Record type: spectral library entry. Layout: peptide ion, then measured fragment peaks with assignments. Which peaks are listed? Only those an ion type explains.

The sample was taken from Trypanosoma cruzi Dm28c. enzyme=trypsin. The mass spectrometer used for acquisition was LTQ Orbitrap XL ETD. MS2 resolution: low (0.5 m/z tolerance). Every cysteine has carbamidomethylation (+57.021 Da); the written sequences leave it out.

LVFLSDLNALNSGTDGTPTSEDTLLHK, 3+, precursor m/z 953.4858
360.29	42	b3
570.94	213	y10 2+
726.46	50	y6
786.57	69	y15 2+
830.09	118	y16 2+
887.18	180	y17 2+
973.42	39	b9
979.25	87	y19 2+
1036.28	291	y20 2+
1086.69	59	b10
1092.77	209	y21 2+
1140.67	176	y10
1150.31	289	y22 2+
1193.83	999	y23 2+
1241.76	95	y11
1250.32	289	y24 2+
1298.67	61	y12
1299.73	53	y12 isotope
1314.85	115	y25-H2O 2+
1323.90	493	y25 2+
Est. probability: 99%

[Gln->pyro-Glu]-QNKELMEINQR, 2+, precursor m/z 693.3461
337.22	126	b3-NH3
354.16	86	b3
400.13	71	y3-NH3
417.17	296	y3
418.13	69	y3 isotope
465.17	260	b4-H2O
483.19	247	b4
530.28	598	y4
531.33	112	y4 isotope
568.28	110	a5
578.33	90	b5-H2O
596.34	193	b5
659.34	905	y5
660.35	448	y5 isotope
709.37	158	b6-H2O
727.30	121	b6
790.34	999	y6
791.34	355	y6 isotope
838.34	72	b7-H2O
839.36	79	b7-NH3
856.47	133	b7
903.47	727	y7
904.41	372	y7 isotope
1014.52	71	y8-H2O
1032.46	284	y8
1033.43	146	y8 isotope
Est. probability: 99%

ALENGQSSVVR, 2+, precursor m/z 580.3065
274.19	243	y2
373.27	226	y3
460.30	395	y4
485.25	242	b5
488.24	595	y9 2+
547.35	999	y5
675.39	286	y6
732.35	427	y7
846.45	576	y8
847.44	314	y8 isotope
975.47	327	y9
Est. probability: 99%

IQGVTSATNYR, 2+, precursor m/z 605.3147
225.07	131	b2-NH3
242.12	226	b2
299.13	136	b3
338.18	98	y2
370.22	162	a4
398.23	197	b4
452.26	93	y3
499.31	100	b5
553.37	297	y4
554.33	129	y4 isotope
568.32	117	b6-H2O
624.26	145	y5
711.35	298	y6
712.40	145	y6 isotope
812.37	999	y7
813.39	448	y7 isotope
968.47	868	y9
969.45	453	y9 isotope
Est. probability: 99%